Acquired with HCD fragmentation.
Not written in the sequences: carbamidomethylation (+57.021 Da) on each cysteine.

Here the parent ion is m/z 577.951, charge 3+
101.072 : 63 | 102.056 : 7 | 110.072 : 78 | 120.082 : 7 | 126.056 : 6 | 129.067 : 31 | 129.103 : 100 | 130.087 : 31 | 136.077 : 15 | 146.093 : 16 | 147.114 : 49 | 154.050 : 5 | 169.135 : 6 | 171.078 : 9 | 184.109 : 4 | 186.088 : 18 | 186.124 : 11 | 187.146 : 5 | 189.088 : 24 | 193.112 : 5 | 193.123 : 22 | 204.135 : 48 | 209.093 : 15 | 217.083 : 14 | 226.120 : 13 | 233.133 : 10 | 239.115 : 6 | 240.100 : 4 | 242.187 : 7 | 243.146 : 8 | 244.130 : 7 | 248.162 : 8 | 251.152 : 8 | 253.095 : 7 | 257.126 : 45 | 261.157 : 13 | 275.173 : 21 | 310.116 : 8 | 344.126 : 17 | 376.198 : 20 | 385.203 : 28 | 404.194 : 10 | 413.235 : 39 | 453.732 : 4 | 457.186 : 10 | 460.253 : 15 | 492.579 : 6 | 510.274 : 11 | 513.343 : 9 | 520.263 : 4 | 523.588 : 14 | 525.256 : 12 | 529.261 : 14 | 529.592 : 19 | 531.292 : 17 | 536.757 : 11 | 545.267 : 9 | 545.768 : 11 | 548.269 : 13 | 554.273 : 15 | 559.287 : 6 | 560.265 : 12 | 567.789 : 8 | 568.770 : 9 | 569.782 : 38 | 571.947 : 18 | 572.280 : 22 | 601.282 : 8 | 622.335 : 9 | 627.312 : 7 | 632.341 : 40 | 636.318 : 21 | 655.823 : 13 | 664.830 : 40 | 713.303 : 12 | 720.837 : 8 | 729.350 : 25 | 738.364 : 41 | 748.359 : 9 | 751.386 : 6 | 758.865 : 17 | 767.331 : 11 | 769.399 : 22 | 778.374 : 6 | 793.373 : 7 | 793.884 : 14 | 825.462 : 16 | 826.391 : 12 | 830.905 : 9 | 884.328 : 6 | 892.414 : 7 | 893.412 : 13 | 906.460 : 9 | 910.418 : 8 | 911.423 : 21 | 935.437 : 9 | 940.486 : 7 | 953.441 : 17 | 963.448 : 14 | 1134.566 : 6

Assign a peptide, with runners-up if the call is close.
  AGQFGHDIHHTAGQAGK - near certain, 99%

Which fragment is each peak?
101.072  a2
110.072  H immonium
120.082  F immonium
129.067  b2
129.103  y1-H2O
130.087  y1-NH3
147.114  y1
186.088  int(GQ)
186.124  y2-H2O
204.135  y2
239.115  b3-H2O
240.100  b3-NH3
251.152  int(IH)
253.095  int(HD)
257.126  b3
275.173  y3
310.116  int(GHD)
376.198  y8-H2O 2+
385.203  y8 2+
404.194  b4
453.732  y9 2+
457.186  int(FGHD)
460.253  y5
492.579  y14 3+
510.274  y10 2+
531.292  y6
554.273  y16 3+
567.789  y11 2+
571.947  parent-H2O 3+
572.280  parent-NH3 3+
601.282  b11 2+
627.312  y12-H2O 2+
632.341  y7
636.318  y12 2+
655.823  y13-H2O 2+
664.830  y13 2+
713.303  b7
738.364  y14 2+
751.386  y8-H2O
769.399  y8
793.373  b16 2+
793.884  y15-NH3 2+
826.391  b8
830.905  y16 2+
906.460  y9
963.448  b9
1134.566  y11